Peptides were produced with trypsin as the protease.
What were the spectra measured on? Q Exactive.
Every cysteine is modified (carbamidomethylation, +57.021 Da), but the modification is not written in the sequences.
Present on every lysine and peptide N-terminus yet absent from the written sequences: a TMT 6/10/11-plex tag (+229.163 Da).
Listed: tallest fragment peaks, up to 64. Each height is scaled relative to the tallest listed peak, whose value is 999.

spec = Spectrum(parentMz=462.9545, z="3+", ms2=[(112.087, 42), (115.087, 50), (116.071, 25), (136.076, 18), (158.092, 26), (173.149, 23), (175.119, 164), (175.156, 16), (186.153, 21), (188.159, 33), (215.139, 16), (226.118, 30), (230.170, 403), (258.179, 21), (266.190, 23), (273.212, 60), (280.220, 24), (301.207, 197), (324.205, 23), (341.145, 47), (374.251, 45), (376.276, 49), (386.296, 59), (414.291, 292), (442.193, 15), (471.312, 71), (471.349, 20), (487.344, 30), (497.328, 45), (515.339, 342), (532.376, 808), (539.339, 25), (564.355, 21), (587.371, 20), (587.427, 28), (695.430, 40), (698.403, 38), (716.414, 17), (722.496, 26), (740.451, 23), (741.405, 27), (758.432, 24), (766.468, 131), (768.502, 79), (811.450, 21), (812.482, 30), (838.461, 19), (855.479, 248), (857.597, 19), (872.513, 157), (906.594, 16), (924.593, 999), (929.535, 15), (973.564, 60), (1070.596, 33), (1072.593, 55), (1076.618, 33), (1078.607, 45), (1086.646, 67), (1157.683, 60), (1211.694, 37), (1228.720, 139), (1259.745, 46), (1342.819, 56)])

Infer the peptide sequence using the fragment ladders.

The precursor has m/z 462.9545 and charge 3+, which gives a neutral mass of 1385.842 Da.

In the y series, reading runs from the C-terminus and begins at water plus a proton (19.018):
y1 175.119: +156.101 = R
y2 532.376: +357.257 = K(+229.16)
y 872.513: +340.137 = an open gap
y 973.564: +101.051 = T
y 1086.646: +113.082 = L/I
From the last y ion to the whole peptide (MH+): 300.20 = A with the terminal +229.16

b series (read from the N-terminus; start 1.007, a proton):
b1 301.207: +300.200 = A with the terminal +229.16
b2 414.291: +113.084 = L/I
b3 515.339: +101.048 = T
b5 740.451: +225.112 = perhaps P + Q (order unknown)
b6 855.479: +115.028 = D
Gap between the last b ion and the whole peptide (MH+, less water): 513.36 = perhaps K(+229.16) + R (order unknown)

Reading, N- to C-terminus: ALT(225.112 Da)DKR (unresolved stretches are given as masses). Read L as L or I.

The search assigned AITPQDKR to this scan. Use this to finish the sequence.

225.112 Da is PQ, whose residues add up to 225.111.
Calculated mass 1385.840 Da; observed 1385.842 Da.

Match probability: 99%
Peak assignments:
112.09 imm(R-NH3)
158.09 y1-NH3
175.12 y1
215.14 internal IT
226.12 internal PQ
230.17 intact tag
258.18 y2-NH3^2
273.21 a1
301.21 b1
324.21 y3^2
341.15 internal PQD
386.30 a2
414.29 b2
442.19 internal TPQD
487.34 a3
497.33 b3-H2O
515.34 b3
532.38 y2
698.40 internal PQDK
740.45 b5
758.43 y4-NH3
855.48 b6
872.51 y5
973.56 y6
1086.65 y7